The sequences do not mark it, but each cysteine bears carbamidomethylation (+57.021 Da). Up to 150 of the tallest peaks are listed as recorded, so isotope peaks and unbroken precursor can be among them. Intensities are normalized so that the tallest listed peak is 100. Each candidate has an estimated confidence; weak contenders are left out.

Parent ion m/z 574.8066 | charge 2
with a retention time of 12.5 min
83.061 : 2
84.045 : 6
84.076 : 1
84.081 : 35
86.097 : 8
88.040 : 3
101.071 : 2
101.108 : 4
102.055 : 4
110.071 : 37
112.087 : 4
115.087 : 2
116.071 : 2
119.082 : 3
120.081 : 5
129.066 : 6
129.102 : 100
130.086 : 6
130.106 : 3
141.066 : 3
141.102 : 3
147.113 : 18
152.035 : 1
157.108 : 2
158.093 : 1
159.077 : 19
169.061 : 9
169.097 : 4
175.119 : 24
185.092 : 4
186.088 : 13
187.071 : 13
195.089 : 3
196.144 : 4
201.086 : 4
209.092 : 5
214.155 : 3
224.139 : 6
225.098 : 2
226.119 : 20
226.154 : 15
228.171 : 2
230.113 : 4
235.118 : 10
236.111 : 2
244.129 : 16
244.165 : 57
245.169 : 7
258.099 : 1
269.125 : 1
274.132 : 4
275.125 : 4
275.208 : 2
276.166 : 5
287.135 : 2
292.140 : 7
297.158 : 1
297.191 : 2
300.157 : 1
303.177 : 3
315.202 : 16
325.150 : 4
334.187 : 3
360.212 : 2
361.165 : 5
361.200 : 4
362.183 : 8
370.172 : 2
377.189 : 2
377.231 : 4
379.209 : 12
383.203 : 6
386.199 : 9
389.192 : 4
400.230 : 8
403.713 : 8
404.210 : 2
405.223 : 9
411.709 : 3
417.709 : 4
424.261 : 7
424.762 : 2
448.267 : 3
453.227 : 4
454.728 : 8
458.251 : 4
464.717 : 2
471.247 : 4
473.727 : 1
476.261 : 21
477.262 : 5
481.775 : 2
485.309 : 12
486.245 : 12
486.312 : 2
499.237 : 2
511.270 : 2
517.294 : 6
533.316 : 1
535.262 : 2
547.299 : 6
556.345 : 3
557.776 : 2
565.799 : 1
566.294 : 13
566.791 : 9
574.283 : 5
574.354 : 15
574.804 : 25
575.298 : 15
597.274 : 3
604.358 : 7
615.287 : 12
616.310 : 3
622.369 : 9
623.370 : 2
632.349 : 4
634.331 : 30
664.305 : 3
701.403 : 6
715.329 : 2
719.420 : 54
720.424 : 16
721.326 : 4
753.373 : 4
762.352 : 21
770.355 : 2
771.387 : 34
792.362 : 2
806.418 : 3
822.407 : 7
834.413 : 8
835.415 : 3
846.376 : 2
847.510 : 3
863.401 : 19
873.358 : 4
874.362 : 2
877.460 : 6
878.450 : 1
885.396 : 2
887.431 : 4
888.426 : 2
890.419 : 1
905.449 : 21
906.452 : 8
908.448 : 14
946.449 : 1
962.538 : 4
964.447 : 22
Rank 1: DADKPHGIAPK
Est. probability: 99%
Chemical formula: C50H81N15O16; Precursor mass error: +0.1 ppm; Matched intensity: 54%; Backbone bonds with an ion: 10 of 10; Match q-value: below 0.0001; Protein: AIF1 (MEDL_35695, A0A8S3SW58); Position in protein: 135-145
Labelled peaks:
84.08 imm. K-NH3
86.10 imm. L/I
88.04 a1
101.11 imm. K
110.07 imm. H
129.10 y1-H2O
130.09 y1-NH3
130.11 y1-H2O M+1
147.11 y1
159.08 a2
169.06 b2-H2O
187.07 b2
226.15 y2-H2O
244.17 y2
245.17 y2 M+1
292.14 internal PHG
297.19 y3-H2O
303.18 y6-NH3++
315.20 y3
360.21 y7++
361.17 b7++
379.21 internal HGIA
405.22 internal PHGI
417.71 b8++
424.26 y8++
424.76 y8++ M+1
453.23 b9++
476.26 internal PHGIA
477.26 internal PHGIA M+1
481.78 y9++
485.31 y5
486.31 y5 M+1
517.29 y10++
565.80 precursor-H2O++
566.29 precursor-NH3++
566.79 precursor-NH3++ M+1
574.80 precursor++
622.37 y6
623.37 y6 M+1
664.31 b6
719.42 y7
720.42 y7 M+1
721.33 b7
806.42 a8
834.41 b8
835.42 b8 M+1
847.51 y8
887.43 b9-H2O
888.43 b9-H2O M+1
905.45 b9
906.45 b9 M+1
962.54 y9

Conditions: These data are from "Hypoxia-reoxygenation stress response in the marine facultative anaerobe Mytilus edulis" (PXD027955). The biological source of the sample is Mytilus edulis. Experimental condition: material: digestive gland mitochondria; extract: phosphoprotein enrichment; treatment: hypoxia-reoxygenation (10 min anoxia, 15 min reoxygenation). Proteolysis was carried out with trypsin. The instrument used was Q Exactive.